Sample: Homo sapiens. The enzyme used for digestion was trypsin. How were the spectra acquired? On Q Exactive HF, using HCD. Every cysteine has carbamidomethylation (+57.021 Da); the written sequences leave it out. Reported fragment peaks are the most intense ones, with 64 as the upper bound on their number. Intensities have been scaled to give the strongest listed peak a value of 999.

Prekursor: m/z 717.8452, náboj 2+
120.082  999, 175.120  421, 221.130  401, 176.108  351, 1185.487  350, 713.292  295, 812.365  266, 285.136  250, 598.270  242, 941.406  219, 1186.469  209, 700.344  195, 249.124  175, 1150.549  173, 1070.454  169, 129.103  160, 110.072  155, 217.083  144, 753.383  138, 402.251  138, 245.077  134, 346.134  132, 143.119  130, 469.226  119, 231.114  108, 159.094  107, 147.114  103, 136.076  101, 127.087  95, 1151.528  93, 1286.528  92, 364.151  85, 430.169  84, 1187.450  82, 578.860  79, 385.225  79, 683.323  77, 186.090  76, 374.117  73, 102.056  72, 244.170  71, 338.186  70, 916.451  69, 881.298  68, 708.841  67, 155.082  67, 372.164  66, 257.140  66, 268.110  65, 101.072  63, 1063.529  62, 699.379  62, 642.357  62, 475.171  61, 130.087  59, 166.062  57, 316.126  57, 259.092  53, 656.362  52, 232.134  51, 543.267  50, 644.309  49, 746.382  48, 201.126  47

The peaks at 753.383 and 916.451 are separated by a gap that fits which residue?
The residue mass of tyrosine (Y) is 163.063, which matches the gap of 163.068.

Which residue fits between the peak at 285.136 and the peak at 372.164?
The spacing comes out at 87.028. That corresponds to serine (S), residue mass 87.032.

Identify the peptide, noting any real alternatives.
FHSFYPWHTGR
Posterior probability: 98%

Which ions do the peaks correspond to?
175.12 y1 | 753.38 y6 | 916.45 y7 | 1150.55 y9 | 644.31 y10²⁺ | 285.14 b2 | 372.16 b3 | 257.14 a2 | 708.84 p-H2O²⁺ | 110.07 imm. H | 120.08 imm. F | 136.08 imm. Y | 159.09 imm. W

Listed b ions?
b2 and b3.

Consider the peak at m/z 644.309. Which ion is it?
The annotation at m/z 644.309 is y10²⁺, which stands for the last 10 residues (HSFYPWHTGR), charge 2+.

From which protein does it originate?
Inositol oxygenase (MIOX, Q9UGB7), residues 219 to 229.